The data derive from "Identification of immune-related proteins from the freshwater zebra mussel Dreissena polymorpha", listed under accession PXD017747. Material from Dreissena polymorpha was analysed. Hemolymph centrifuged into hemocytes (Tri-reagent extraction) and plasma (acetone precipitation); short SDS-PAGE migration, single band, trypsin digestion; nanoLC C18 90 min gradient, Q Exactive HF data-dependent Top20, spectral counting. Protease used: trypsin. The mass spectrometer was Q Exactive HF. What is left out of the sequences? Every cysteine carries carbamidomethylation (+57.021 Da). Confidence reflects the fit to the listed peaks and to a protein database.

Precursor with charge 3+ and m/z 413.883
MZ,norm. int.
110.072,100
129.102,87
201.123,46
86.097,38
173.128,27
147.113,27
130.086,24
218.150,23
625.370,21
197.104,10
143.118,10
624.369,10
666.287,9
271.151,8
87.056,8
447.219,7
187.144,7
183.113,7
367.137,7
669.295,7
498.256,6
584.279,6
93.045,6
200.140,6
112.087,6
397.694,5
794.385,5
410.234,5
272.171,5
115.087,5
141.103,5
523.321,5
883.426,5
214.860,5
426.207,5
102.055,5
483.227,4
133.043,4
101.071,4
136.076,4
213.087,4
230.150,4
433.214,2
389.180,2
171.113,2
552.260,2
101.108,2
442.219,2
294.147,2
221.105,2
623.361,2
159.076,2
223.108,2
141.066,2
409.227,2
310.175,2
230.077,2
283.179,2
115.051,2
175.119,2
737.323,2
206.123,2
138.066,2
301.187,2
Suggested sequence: DLKGLEHNDAK
ID confidence: very strong, 99%
Other contenders: -
Modifications: none | Formula: C52H86N16O19 | Calculated mass: 1238.6255 Da | Intensity explained: 64% | Bonds covered: 5 of 10 | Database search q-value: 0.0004 | Order taken from the database: D1-K3, G4-E6, N8-D9
Explained peaks:
- y1, 147.113
- y2, 218.150
- y4, 447.219
- y5, 584.279
- y8, 883.426
- y8^2, 442.219
- y1-H2O, 129.102
- y1-NH3, 130.086
- y2-H2O, 200.140
- y8-H2O^2, 433.214
- a2, 201.123
- internal-GL-CO, 143.118
- internal-GL, 171.113
- internal-ND, 230.077
- internal-HND, 367.137
- imm L/I, 86.097
- imm N, 87.056
- imm K, 101.108
- imm E, 102.055
- imm H, 110.072